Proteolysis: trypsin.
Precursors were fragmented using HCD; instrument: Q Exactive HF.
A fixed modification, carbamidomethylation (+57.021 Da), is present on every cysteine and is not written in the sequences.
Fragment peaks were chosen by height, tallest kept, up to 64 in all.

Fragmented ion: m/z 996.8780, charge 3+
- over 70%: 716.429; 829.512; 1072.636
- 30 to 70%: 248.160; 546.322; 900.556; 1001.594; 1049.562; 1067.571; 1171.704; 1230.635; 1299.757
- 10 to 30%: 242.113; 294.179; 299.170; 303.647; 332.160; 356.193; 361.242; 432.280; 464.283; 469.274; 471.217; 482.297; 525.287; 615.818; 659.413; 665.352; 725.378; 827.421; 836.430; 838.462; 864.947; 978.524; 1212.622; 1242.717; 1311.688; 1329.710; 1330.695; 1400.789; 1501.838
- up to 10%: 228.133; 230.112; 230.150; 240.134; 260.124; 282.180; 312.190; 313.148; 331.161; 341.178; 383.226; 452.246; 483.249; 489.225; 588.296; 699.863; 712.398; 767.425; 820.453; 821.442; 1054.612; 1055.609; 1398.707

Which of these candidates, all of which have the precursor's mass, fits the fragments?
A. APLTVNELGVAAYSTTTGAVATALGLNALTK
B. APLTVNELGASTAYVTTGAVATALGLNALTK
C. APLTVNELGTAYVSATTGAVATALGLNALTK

(C)

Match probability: 99%
Ion assignments: internal LN (228.133), internal GTA (230.112), y2-18 (230.150), internal SAT-18 (242.113), y2 (248.160), internal SAT (260.124), b3 (282.180), internal PLT-18 (294.179), internal LNA (299.170), internal PLT (312.190), internal ATTG (331.161), internal GLNA (356.193), y3 (361.242), b4 (383.226), y4 (432.280), b5-18 (464.283), b5 (482.297), y5 (546.322), y6 (659.413), y7 (716.429), b7 (725.378), b8-18 (820.453), b8-17 (821.442), y8 (829.512), b8 (838.462), y9 (900.556), b10-18 (978.524), y10 (1001.594), b11-18 (1049.562), y11-18 (1054.612), y11-17 (1055.609), b11 (1067.571), y11 (1072.636), y12 (1171.704), b12-18 (1212.622), b12 (1230.635), y14 (1299.757), b13-18 (1311.688), b13 (1329.710), b14-18 (1398.707), y15 (1400.789), y16 (1501.838)